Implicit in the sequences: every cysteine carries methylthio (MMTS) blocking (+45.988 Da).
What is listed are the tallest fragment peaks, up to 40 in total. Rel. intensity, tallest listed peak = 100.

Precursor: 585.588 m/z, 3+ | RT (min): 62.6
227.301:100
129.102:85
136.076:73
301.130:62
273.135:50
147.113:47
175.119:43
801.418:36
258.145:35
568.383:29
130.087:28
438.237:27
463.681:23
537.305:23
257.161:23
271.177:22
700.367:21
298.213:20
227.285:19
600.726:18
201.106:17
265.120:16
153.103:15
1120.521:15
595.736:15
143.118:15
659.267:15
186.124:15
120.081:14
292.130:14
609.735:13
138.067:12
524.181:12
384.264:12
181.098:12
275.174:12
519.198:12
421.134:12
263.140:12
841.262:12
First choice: HYCGKCGLTYVYQK
Posterior probability: 99%
Alternative assignments: nothing close
Modifications: only the fixed ones
Theoretical neutral mass: 1753.7449 Da
Intensity explained: 64%
Bond coverage: 9 of 13
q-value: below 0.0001
Precursor neutral mass: 1753.742 Da
Stretches of unproven order: H1-Y2, C3-K5, C6-G7
Interpreted peaks:
227.301:100 [none]
129.102:85 [y1-H2O]
136.076:73 [imm(Y)]
301.130:62 [b2]
273.135:50 [a2]
147.113:47 [y1]
175.119:43 [none]
801.418:36 [y6]
258.145:35 [y2-NH3]
568.383:29 [none]
130.087:28 [y1-NH3]
438.237:27 [y3]
463.681:23 [none]
537.305:23 [y4]
257.161:23 [y2-H2O]
271.177:22 [none]
700.367:21 [y5]
298.213:20 [none]
227.285:19 [none]
600.726:18 [b10-H2O++]
201.106:17 [none]
265.120:16 [int(TY)]
153.103:15 [none]
1120.521:15 [y9]
595.736:15 [none]
143.118:15 [none]
659.267:15 [b11++]
186.124:15 [int(GK)]
120.081:14 [none]
292.130:14 [int(YQ)]
609.735:13 [b10++]
138.067:12 [none]
524.181:12 [none]
384.264:12 [none]
181.098:12 [none]
275.174:12 [y2]
519.198:12 [b9-H2O++]
421.134:12 [b7++]
263.140:12 [int(YV)]
841.262:12 [b7]

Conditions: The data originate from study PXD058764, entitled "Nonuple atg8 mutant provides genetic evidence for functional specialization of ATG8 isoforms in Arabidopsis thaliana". The specimen is from Arabidopsis thaliana. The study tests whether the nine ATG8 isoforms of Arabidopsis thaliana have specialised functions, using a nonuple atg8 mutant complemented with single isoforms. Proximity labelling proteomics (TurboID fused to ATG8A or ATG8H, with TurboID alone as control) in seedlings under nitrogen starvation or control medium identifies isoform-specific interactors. Sample conditions: strain: Col-0; material: seedlings, 7-day-old; extract: streptavidin pull-down of biotinylated proteins, on-bead trypsin digest. Digestion: trypsin. Fragmentation by HCD; spectra measured on Orbitrap Exploris 480.